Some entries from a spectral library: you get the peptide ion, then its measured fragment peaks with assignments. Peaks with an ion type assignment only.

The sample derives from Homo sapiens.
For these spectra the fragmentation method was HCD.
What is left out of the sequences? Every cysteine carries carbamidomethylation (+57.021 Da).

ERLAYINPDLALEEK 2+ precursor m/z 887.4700
130.086;2 = y1-NH3
136.076;100 = imm(Y)
147.113;6 = y1
157.134;15 = internal LA-CO
185.129;27 = internal LA
207.113;3 = internal AY-CO
228.134;9 = internal IN
235.108;6 = internal AY
249.160;30 = internal YI-CO
258.146;3 = y2-H2O
276.155;7 = y2
277.155;14 = internal YI
326.172;3 = internal PDL
348.192;60 = internal LAY
387.188;5 = y3-H2O
391.198;12 = internal YIN
397.211;3 = internal PDLA
405.199;7 = y3
457.747;2 = y8^2
461.276;10 = internal LAYI
462.232;8 = internal AYIN
514.767;3 = y9^2
518.282;8 = y4
589.317;8 = y5
639.334;3 = internal PDLALE
702.401;9 = y6
817.435;6 = y7
914.483;92 = y8
1011.508;4 = y9-NH3
1028.527;73 = y9
1141.610;25 = y10
1304.673;11 = y11
1375.710;3 = y12
1376.706;3 = y12 M+1
Match probability: 99%